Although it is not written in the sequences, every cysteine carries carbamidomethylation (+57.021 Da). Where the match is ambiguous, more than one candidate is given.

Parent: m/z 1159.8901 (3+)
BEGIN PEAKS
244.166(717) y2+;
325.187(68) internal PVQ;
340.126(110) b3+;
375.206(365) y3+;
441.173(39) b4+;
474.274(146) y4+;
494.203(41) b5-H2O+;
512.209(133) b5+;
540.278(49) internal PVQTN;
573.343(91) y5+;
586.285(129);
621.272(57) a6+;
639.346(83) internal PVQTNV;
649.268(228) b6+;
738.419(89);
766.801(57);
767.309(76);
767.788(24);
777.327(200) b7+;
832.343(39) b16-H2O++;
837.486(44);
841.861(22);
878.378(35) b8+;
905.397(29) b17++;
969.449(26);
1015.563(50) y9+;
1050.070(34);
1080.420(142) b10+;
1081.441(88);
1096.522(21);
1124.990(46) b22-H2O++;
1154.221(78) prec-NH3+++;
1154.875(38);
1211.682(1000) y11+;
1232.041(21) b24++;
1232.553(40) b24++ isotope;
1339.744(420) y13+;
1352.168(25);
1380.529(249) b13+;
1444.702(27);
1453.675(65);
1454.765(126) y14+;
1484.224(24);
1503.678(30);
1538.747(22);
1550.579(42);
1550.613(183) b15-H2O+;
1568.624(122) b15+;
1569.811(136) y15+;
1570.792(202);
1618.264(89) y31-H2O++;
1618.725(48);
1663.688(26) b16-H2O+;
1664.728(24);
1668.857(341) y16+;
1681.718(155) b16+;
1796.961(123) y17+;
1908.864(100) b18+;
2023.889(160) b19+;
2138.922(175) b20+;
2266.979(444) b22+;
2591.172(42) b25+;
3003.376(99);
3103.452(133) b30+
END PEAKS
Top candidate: SHDTAHQTSDANDSTIKVDDGAPVQTNVVVMPK (confidence 0.99)
Formula: C144H233N43O55S
Source protein: Copper-containing nitrite reductase (NVIE_019250, A0A060HHW1)
Protein positions: 355-387
Measured neutral mass: 3476.648 Da

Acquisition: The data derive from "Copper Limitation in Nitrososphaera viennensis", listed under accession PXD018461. Taxonomy: Nitrososphaera viennensis EN76. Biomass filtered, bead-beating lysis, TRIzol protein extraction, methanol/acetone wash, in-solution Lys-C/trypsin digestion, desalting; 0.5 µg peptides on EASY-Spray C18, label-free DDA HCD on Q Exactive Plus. Digestion of the proteins employed trypsin. Spectra from Q Exactive Plus. Fragment m/z values are singly charged equivalents where a charge could be assigned, and as recorded otherwise.